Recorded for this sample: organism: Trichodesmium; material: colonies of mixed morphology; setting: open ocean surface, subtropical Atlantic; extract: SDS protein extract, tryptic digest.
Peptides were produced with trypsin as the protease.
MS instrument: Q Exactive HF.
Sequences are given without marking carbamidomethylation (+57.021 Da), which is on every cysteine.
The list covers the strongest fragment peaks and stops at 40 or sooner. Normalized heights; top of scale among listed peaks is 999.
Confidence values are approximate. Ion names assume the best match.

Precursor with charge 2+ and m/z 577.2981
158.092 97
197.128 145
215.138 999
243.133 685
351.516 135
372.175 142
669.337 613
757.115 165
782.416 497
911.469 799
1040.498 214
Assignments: no assignments
Best match: not identified
Observed mass: 1152.582 Da